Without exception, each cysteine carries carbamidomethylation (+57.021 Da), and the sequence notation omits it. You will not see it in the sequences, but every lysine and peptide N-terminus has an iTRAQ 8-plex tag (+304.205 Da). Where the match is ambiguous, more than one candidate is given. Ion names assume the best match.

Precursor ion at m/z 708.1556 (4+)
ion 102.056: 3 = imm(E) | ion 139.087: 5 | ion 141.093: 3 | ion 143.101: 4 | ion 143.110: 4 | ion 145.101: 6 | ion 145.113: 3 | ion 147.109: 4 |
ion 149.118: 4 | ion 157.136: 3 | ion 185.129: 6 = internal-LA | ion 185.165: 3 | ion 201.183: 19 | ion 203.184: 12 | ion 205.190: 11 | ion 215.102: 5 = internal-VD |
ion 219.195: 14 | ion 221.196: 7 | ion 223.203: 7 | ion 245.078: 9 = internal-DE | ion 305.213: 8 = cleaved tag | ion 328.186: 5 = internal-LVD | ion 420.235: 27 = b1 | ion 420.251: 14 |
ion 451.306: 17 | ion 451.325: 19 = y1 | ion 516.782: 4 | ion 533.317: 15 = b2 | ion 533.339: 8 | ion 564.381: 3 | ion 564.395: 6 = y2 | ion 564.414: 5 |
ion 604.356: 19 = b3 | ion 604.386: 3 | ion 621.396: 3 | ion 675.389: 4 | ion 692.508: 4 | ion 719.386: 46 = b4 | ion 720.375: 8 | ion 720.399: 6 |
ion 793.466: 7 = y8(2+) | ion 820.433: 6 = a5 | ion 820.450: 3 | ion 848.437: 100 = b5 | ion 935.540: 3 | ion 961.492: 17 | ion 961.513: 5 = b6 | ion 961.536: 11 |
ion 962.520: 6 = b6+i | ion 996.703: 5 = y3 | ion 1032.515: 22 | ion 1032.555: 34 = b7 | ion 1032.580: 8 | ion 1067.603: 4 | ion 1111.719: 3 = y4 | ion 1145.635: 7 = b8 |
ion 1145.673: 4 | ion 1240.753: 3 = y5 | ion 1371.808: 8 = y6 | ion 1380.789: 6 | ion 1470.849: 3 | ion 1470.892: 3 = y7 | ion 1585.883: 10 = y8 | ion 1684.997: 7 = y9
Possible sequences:
1. DLADELALVDVMEDKLK, 0.99
PTMs: only the fixed ones | Formula: C104[13C]21H213N28[15N]3O39S | Precursor mass error: -1.4 ppm | Explained intensity: 58% | Cleavages seen: 16 of 16 | Protein: L-lactate dehydrogenase (LDHA, A0ABI7YCM0) | Protein's organism: Felis catus

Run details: The origin of the sample is Felis catus. Sample details: time: 7 days post-infection. Proteolysis: trypsin. The measurements were made on TripleTOF 5600.